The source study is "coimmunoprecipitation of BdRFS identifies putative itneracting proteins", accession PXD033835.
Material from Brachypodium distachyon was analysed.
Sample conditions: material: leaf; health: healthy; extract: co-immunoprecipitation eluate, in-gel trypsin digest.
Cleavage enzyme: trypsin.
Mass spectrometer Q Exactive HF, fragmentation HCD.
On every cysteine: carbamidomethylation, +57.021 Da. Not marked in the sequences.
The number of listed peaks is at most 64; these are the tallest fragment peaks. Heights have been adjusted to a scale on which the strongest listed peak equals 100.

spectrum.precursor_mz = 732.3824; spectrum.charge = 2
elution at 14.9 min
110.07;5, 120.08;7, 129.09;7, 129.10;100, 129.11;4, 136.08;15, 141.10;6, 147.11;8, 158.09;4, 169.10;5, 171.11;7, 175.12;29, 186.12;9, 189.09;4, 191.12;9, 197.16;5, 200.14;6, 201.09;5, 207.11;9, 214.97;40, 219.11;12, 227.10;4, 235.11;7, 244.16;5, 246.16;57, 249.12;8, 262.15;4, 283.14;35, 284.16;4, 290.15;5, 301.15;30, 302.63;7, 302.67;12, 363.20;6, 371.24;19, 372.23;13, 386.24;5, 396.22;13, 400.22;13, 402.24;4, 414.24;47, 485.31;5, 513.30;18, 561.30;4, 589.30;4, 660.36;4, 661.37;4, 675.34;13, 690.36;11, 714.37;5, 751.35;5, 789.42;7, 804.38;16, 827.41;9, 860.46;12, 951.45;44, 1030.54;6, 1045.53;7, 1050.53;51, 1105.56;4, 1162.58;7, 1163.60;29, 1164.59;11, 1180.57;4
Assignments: 175.12 -> y1 +R; 246.16 -> y2 +A; 561.30 -> y5 +TVD; 675.34 -> y6 +N; 804.38 -> y7 +E; 951.45 -> y8 +F; 1050.53 -> y9 +V; 1163.60 -> y10 +I; 301.15 -> b3 +DGK; 414.24 -> b4 +I; 513.30 -> b5 +V; 789.42 -> b7 +FE; 158.09 -> y1-NH3; 283.14 -> b3-H2O; 396.22 -> b4-H2O; 386.24 -> a4; 485.31 -> a5; 186.12 -> GK internal; 120.08 -> immonium F; 129.11 -> immonium R
Potential peptides:
1. DGKIVFENTVDAR, 0.99
Mods: none | Chemical formula: C63H102N18O22 | Precursor error: +5.9 ppm | Matched intensity: 49% | Bonds covered: 8 of 12 | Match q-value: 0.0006 | Species: Brachypodium distachyon | Order taken from the database: D1-K3, T9-D11